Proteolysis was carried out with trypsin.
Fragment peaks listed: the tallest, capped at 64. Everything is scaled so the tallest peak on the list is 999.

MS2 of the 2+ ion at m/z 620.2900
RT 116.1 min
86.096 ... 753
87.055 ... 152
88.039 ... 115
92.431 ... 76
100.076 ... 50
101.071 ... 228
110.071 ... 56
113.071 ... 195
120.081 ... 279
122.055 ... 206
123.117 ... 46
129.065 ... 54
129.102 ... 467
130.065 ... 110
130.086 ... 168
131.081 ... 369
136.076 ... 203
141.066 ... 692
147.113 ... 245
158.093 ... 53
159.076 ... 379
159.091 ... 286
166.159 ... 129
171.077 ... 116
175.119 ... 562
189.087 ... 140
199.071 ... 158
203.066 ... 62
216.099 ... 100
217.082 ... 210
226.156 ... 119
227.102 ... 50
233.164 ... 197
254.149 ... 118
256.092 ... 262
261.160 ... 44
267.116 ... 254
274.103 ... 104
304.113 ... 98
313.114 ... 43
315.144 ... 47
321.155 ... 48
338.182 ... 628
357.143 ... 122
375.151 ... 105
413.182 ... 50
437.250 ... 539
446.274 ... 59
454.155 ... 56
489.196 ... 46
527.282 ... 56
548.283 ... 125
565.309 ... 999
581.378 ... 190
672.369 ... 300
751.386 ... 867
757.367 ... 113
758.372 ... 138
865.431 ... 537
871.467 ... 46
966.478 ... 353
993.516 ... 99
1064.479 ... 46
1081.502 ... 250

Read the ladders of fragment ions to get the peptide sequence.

The 2+ precursor ion, m/z 620.2900, has neutral mass 1238.565 Da.

y ladder, read from the C-terminal end, beginning with water plus a proton (19.018):
y1 175.119: +156.101 = R
y2 338.182: +163.063 = Y
y3 437.250: +99.068 = V
y4 565.309: +128.059 = Q
y5 751.386: +186.077 = W
y6 865.431: +114.045 = N
y7 966.478: +101.047 = T
y8 1081.502: +115.024 = D
Intact peptide (MH+) less the final y ion: 158.07 = perhaps A + S, or G + T (order unknown)

b ions, from the N-terminus, starting at a proton (1.007):
b2 159.076: +158.069 = perhaps A + S, or G + T (order unknown)
b3 274.103: +115.027 = D
b4 375.151: +101.048 = T
b5 489.196: +114.045 = N

Partial sequence: (158.069 Da)DTNWQVYR.

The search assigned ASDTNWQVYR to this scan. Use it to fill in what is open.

AS accounts for the 158.069 gap (calc. 158.069).
Whole peptide: calculated 1238.568 Da, measured 1238.565.

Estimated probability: 99%
Explained peaks: 175.12 is y1, 338.18 is y2, 437.25 is y3, 565.31 is y4, 751.39 is y5, 865.43 is y6, 966.48 is y7, 1081.50 is y8, 159.08 is b2, 274.10 is b3, 375.15 is b4, 489.20 is b5, 158.09 is y1-NH3, 321.16 is y2-NH3, 548.28 is y4-NH3, 1064.48 is y8-NH3, 141.07 is b2-H2O, 256.09 is b3-H2O, 357.14 is b4-H2O, 131.08 is a2, 189.09 is int DT-CO, 199.07 is int DT-H2O, 203.07 is int SD, 216.10 is int TN, 217.08 is int DT, 304.11 is int SDT, 315.14 is int WQ, 87.06 is imm(N), 88.04 is imm(D), 101.07 is imm(Q), 136.08 is imm(Y), 159.09 is imm(W)